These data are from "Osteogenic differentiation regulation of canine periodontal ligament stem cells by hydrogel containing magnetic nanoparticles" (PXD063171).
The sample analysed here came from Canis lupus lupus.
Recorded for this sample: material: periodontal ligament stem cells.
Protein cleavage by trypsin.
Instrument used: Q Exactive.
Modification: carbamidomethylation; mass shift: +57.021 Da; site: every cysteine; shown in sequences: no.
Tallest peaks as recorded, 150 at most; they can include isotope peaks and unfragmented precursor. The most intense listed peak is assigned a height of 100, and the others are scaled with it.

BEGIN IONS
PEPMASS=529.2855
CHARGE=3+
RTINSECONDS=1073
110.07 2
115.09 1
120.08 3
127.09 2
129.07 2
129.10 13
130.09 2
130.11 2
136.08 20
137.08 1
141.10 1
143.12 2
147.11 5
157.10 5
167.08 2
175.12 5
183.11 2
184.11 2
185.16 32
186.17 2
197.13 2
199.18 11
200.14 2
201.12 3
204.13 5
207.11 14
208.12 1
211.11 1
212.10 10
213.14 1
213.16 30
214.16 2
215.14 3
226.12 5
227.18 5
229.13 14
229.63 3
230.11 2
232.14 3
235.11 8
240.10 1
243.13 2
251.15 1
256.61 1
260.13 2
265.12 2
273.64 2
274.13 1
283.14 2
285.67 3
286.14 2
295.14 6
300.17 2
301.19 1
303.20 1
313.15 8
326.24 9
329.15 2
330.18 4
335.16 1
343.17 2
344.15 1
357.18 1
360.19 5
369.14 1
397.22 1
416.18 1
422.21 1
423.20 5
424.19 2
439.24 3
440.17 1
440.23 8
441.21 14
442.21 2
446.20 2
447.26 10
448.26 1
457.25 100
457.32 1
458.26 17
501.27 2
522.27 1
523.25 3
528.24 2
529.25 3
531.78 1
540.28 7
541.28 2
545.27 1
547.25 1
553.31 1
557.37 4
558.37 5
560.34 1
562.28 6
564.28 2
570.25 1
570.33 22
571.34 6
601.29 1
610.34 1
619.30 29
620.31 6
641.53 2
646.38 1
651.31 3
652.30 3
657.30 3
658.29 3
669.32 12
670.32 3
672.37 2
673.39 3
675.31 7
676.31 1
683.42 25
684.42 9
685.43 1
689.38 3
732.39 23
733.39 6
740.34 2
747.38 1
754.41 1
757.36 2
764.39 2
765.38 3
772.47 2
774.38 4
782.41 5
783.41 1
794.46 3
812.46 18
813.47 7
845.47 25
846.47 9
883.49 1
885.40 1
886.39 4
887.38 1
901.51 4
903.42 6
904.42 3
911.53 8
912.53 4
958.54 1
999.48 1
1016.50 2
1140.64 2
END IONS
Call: YAPNTQVEILPQGR (very strong, 99%)
PTMs: none; Share of listed intensity explained: 54%; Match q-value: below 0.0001; Measured neutral mass: 1584.835 Da; Stretches of unproven order: Y1-A2, P3-N4, P11-Q12
Peak annotations:
y1: 175.12
y2: 232.14
y4: 457.25
y4^2: 229.13
y5: 570.33
y5^2: 285.67
y6: 683.42
y7: 812.46
y8: 911.53
y10: 1140.64
b2: 235.11
b4: 446.20
b5: 547.25
b6: 675.31
b7: 774.38
b8: 903.42
b9: 1016.50
y3-NH3: 343.17
y4-H2O: 439.24
y4-NH3: 440.23
y5-NH3: 553.31
b6-H2O: 657.30
b7-NH3: 757.36
b8-H2O: 885.40
b8-NH3: 886.39
b9-NH3: 999.48
a2: 207.11
int. PN-CO: 184.11
int. IL-CO: 199.18
int. PN: 212.10
int. EI-CO: 215.14
int. PQ: 226.12
int. IL: 227.18
int. TQ: 230.11
int. EI: 243.13
int. APN: 283.14
int. PNT-H2O: 295.14
int. PNT: 313.15
int. NTQ: 344.15
int. QVE: 357.18
int. PNTQ: 441.21
int. PNTQV: 540.28
int. PNTQVE: 669.32
imm. Y: 136.08
imm. Y M+1: 137.08
a2 M+1: 208.12
y4^2 M+1: 229.63
int. PNTQ M+1: 442.21
y4 M+1: 458.26
int. PNTQV M+1: 541.28
y5 M+1: 571.34
int. PNTQVE M+1: 670.32
b6 M+1: 676.31
y6 M+1: 684.42
y7 M+1: 813.47
b8 M+1: 904.42
y8 M+1: 912.53